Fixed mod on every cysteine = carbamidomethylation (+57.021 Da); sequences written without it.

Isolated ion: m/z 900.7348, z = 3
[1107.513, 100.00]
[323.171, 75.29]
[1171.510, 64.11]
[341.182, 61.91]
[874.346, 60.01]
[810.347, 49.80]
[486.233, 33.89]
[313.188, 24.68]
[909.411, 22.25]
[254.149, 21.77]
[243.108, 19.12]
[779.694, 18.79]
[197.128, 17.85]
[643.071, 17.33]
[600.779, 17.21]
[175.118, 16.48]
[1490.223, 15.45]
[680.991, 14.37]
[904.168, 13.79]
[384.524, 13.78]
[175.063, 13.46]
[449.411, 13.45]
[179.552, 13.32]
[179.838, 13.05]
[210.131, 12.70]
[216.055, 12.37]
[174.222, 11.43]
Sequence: (+26)-LGGSYFNQTASTEFPTVGGHDAM(ox)DR (prob. 35%)
Precursor neutral mass: 2699.183 Da
Ion assignments: y1 at 175.118 | y8 at 874.346 | y11 at 1171.510 | b2 at 197.128 | b3 at 254.149 | b4 at 341.182 | y8-CH4SO at 810.347 | y9-CH4SO at 909.411 | y11-CH4SO at 1107.513 | b4-H2O at 323.171 | b5-H2O at 486.233 | a4 at 313.188 | internal-NQ at 243.108

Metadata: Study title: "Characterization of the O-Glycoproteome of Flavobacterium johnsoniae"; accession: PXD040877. The sample was sourced from Flavobacterium johnsoniae UW101. The protease used was trypsin. Mass spectrometer used: Orbitrap Fusion Lumos.